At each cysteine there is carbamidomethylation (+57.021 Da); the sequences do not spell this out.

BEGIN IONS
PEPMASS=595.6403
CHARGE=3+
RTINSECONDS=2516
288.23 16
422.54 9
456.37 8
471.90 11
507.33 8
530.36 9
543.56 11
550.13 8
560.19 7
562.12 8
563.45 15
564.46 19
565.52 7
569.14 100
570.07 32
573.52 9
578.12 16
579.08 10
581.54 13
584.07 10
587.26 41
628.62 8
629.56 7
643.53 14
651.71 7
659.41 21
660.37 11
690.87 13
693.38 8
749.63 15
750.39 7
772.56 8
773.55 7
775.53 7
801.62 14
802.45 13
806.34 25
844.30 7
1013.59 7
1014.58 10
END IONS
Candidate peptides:
1. DPFAGVPEEAIEEILR, highly likely, 90%
Mods: none
Molecular formula: C80H125N19O27
Monoisotopic mass: 1783.8992 Da
Precursor error: -0.1 ppm
Explained intensity: 56%
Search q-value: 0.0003
Observed mass: 1783.899 Da
Order not fixed by the main ion series: D1-V6, P7-E9, E13-I14
Explained peaks: {"288.23": "y2", "422.54": "y7^2", "471.90": "b9^2", "507.33": "b10^2", "530.36": "y4", "569.14": "b6-H2O", "570.07": "b6-H2O M+1", "587.26": "b6", "628.62": "b12^2", "659.41": "y5", "660.37": "y5 M+1", "749.63": "b14^2", "772.56": "y6", "806.34": "b15^2", "1013.59": "b10"}

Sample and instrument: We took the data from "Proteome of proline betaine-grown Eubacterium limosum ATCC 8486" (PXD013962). Sample: Eubacterium limosum. The study asks which enzymes let the human gut acetogen Eubacterium limosum demethylate proline betaine to N-methyl proline. Cells grown on defined medium with proline betaine were profiled by proteomics, and the proteomes were compared with lactate-grown cells to find the proline betaine:tetrahydrofolate methyltransferase system. Conditions of this sample: strain: ATCC 8486; material: cells; medium: defined medium with 50 mM proline betaine; treatment: growth substrate proline betaine. The protease here was trypsin. Instrument for these spectra: Orbitrap Fusion. Fragments were measured at unit resolution, so match them within 0.5 m/z.